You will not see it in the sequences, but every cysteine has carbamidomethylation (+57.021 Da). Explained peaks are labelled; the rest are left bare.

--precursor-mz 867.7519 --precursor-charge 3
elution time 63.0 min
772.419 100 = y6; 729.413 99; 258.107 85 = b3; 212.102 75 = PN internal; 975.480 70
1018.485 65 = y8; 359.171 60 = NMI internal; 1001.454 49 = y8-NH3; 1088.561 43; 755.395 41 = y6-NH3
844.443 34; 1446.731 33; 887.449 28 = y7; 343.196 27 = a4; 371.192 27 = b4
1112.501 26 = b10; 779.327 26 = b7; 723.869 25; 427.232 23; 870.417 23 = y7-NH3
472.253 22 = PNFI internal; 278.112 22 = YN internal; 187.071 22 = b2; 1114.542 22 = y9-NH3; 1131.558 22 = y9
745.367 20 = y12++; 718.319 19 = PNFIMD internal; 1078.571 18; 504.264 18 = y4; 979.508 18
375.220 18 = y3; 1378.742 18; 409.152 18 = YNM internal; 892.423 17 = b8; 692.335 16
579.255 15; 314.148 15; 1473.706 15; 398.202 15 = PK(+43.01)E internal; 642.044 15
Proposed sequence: ADAIYNMIGYPNFIMDPK(+43.01)ELDK (prob. 0.90)
Formula: C117H177N27O36S2
Error: +1.8 ppm
Bonds covered: 12 of 21
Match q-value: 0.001
Stretches of unproven order: A1-D2, Y5-M7, G9-Y10, P11-F13, P17-K18, L20-K22

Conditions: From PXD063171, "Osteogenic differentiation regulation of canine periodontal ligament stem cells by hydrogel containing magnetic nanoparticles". Origin (species): Canis lupus lupus. The sample: material: periodontal ligament stem cells. Proteolytic enzyme: trypsin. MS/MS acquired on Q Exactive.